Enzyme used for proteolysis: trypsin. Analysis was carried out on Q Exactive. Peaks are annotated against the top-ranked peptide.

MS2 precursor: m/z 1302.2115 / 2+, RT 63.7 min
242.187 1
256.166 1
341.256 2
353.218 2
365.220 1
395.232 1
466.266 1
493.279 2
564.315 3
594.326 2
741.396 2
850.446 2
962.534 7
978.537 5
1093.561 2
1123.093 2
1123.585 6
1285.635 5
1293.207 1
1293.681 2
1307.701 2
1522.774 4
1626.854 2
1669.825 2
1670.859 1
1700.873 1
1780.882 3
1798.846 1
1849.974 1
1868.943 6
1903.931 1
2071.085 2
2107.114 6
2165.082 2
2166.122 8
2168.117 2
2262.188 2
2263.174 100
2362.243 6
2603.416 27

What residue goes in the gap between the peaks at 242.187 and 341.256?
The separation is 99.069, consistent with valine (V) at residue mass 99.068.

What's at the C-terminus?
K, lysine.

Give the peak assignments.
* 2263.174 = y21+
* 2603.416 = precursor+
* 2166.122 = y20+
* 2362.243 = y22+
* 1868.943 = y17+
* 1123.585 = y21-NH3++
* 978.537 = y9+
* 1522.774 = y14+
* 1780.882 = y16-NH3+
* 564.315 = y5+
* 1293.681 = precursor-NH3++
* 1093.561 = y10+
* 850.446 = y8+
* 493.279 = y4+
* 1307.701 = y12+
* 1123.093 = y21-H2O++
* 341.256 = b3+
* 594.326 = int PPSIAQ
* 395.232 = int PPSI
* 1293.207 = precursor-H2O++
* 242.187 = b2+
* 365.220 = y3+
* 466.266 = int PPSIA

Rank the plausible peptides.
LKVPPSIAQFSQTLDKNTAAQAFK
P(correct): 99%

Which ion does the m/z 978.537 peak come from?
That peak, m/z 978.537, is y9+: the last 9 residues (KNTAAQAFK), charge 1+.